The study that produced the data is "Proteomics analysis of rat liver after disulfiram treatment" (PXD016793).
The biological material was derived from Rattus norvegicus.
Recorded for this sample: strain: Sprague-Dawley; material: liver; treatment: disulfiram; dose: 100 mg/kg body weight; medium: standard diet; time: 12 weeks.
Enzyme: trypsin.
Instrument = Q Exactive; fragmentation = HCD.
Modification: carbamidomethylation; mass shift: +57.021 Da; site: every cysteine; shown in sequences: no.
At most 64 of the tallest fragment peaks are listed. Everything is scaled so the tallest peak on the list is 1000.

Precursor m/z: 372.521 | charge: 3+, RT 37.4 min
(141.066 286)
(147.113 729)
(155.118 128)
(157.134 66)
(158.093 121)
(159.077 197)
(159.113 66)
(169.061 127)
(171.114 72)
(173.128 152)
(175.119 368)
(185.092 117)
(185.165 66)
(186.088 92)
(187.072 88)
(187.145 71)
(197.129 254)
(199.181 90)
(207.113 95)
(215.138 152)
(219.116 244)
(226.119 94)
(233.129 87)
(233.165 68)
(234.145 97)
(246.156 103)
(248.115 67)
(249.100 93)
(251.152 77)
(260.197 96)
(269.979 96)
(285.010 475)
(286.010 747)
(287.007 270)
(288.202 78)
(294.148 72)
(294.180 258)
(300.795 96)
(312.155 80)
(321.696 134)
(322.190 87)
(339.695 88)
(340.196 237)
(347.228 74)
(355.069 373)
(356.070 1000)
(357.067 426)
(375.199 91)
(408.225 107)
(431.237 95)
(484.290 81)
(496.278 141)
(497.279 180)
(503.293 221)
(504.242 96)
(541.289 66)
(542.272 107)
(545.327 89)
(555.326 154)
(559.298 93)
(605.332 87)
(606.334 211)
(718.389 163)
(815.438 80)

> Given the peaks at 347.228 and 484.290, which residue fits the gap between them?
Observed 137.062, residue mass 137.059, matched to histidine (H).

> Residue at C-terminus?
The residue is lysine (K).

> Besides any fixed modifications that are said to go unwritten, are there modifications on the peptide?
No.

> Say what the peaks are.
mz,ion
147.11,y1
234.15,y2
347.23,y3
484.29,y4
555.33,y5
718.39,y6
815.44,y7
408.23,y7^2
186.09,b2
169.06,b2-NH3
158.09,a2

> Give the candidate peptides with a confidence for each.
- ANDPYAHLSK, 0.99

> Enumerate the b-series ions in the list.
b2.